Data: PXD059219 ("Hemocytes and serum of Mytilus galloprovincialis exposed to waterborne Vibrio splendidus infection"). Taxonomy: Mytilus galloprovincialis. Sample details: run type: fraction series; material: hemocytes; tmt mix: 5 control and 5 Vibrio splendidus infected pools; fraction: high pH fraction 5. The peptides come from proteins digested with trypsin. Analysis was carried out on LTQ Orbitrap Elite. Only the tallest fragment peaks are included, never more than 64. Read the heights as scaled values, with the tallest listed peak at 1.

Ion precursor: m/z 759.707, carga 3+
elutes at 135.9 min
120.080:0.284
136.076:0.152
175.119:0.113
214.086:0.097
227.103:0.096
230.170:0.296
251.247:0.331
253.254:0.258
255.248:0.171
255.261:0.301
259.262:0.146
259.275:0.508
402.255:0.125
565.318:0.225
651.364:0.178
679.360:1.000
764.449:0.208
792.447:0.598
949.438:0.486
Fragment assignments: [(175.119, "y1"), (949.438, "y9"), (402.255, "b2"), (565.318, "b3"), (679.360, "b4"), (792.447, "b5"), (651.364, "a4"), (764.449, "a5"), (227.103, "internal EP"), (120.080, "Imm-F"), (136.076, "Imm-Y"), (230.170, "tag ion")]
Top hit: (+229.16)-ATYNIIFM(+15.99)EPSPEGGSYR
Assignment confidence: good
Lower-ranked matches: none in contention
Modified residues: a TMT 6/10/11-plex tag on the N-terminus and oxidation on M8
Elemental formula: C99[13C]4H154N23[15N]O32S
Explained intensity: 67%
Cleavages seen: 6 of 17
Residues the ladder does not order: A1-T2, I6-E9, P10-Y17